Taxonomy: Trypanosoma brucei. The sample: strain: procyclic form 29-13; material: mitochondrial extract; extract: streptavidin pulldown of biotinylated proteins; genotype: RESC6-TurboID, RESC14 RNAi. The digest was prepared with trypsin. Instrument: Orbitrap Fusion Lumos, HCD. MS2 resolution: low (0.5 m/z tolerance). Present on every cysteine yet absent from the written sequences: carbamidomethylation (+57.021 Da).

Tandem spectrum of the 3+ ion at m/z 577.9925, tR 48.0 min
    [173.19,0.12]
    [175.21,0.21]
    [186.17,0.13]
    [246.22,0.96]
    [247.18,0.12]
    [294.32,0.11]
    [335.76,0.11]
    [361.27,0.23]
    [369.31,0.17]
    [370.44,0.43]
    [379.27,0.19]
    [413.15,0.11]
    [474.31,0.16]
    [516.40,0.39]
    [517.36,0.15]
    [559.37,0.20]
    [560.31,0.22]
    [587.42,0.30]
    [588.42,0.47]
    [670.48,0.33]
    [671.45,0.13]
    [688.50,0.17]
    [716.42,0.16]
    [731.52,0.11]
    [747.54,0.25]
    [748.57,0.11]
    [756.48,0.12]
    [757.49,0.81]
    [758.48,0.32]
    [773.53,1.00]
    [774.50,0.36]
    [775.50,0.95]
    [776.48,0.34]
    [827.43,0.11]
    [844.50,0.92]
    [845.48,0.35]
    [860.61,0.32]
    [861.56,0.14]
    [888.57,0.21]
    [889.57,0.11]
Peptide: RVLFATSIAGQNLDAR
ID confidence: confident
Modified residues: none | Molecular formula: C75H126N24O23 | Calculated monoisotopic mass: 1730.9428 Da | Precursor error: +7.4 ppm | Backbone bonds with an ion: 13 of 15 | Protein match: RNA-editing substrate-binding complex 6 protein domain-containing protein (Tb05.26K5.120, Q57ZX7) | Position in protein: 92-107 | Order not shown by the fragments: R1-L3
Fragment assignments: {"y1": 175.21, "y2": 246.22, "y3": 361.27, "y4": 474.31, "y5": 588.42, "y6": 716.42, "y7": 773.53, "y8": 844.50, "b3": 369.31, "b4": 516.40, "b5": 587.42, "b5 2+": 294.32, "b6": 688.50, "b7": 775.50, "b8": 888.57, "y7-NH3": 756.48, "y8-NH3": 827.43, "b6-H2O": 670.48, "b7-H2O": 757.49, "a7": 747.54, "b4 13C": 517.36, "b7-H2O 13C": 758.48, "y7 13C": 774.50, "b7 13C": 776.48, "y8 13C": 845.48, "b8 13C": 889.57}